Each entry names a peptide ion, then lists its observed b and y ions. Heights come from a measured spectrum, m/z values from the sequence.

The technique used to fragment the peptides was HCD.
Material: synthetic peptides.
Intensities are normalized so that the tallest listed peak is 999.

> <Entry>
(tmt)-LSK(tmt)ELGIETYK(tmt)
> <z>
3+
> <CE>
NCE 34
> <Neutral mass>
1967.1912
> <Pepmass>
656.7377
#1 270.173[10] "y2 2+"
#2 343.254[330] "b1"
#3 376.276[569] "y1"
#4 385.218[30] "y4 2+"
#5 394.276[150] "b3 2+"
#6 430.286[160] "b2"
#7 458.797[839] "b4 2+"
#8 515.339[420] "b5 2+"
#9 539.339[480] "y2"
#10 543.850[999] "b6 2+"
#11 600.392[390] "b7 2+"
#12 640.387[589] "y3"
#13 664.913[569] "b8 2+"
#14 715.437[240] "b9 2+"
#15 769.429[569] "y4"
#16 769.963[80] "y9 2+"
#17 787.544[40] "b3"
#18 796.969[100] "b10 2+"
#19 813.479[310] "y10 2+"
#20 882.513[160] "y5"
#21 916.587[160] "b4"
#22 939.535[549] "y6"
#23 1029.671[90] "b5"
#24 1052.619[260] "y7"
#25 1086.692[200] "b6"
#26 1181.661[120] "y8"
#27 1199.776[80] "b7"
#28 1328.819[100] "b8"
#29 1429.867[40] "b9"
#30 1592.930[20] "b10"
#31 1625.951[10] "y10"

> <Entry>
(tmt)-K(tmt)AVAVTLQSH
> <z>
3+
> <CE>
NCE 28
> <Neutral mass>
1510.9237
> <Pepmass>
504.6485
#1 156.077[999] "y1"
#2 243.109[490] "y2"
#3 294.218[50] "b1 2+"
#4 329.736[50] "b2 2+"
#5 371.167[40] "y3"
#6 379.270[120] "b3 2+"
#7 414.789[130] "b4 2+"
#8 464.323[260] "b5 2+"
#9 484.251[10] "y4"
#10 514.847[749] "b6 2+"
#11 571.389[490] "b7 2+"
#12 585.299[20] "y5"
#13 635.418[729] "b8 2+"
#14 678.934[480] "b9 2+"
#15 684.367[10] "y6"
#16 755.405[20] "y7"
#17 757.534[10] "b3"
#18 828.571[10] "b4"
#19 927.639[30] "b5"
#20 1028.687[20] "b6"
#21 1141.771[20] "b7"

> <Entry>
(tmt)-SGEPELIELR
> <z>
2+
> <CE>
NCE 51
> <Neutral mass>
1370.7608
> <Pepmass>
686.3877
#1 175.119[899] "y1"
#2 288.203[519] "y2"
#3 317.202[250] "b1"
#4 374.224[280] "b2"
#5 417.246[40] "y3"
#6 503.266[999] "b3"
#7 530.330[30] "y4"
#8 600.319[180] "b4"
#9 643.414[60] "y5"
#10 729.362[679] "b5"
#11 842.446[80] "b6"
#12 869.509[70] "y7"

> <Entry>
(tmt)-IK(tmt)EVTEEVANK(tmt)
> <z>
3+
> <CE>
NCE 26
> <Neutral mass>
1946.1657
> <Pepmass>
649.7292
#1 343.254[70] "b1"
#2 350.760[20] "b2 2+"
#3 376.276[300] "y1"
#4 415.281[130] "b3 2+"
#5 464.815[230] "b4 2+"
#6 490.319[180] "y2"
#7 515.339[190] "b5 2+"
#8 561.356[340] "y3"
#9 579.860[240] "b6 2+"
#10 644.382[999] "b7 2+"
#11 660.424[160] "y4"
#12 693.916[849] "b8 2+"
#13 729.434[649] "b9 2+"
#14 786.456[150] "b10 2+"
#15 789.467[100] "y5"
#16 802.967[70] "y10 2+"
#17 918.509[70] "y6"
#18 1019.557[100] "y7"
#19 1118.625[30] "y8"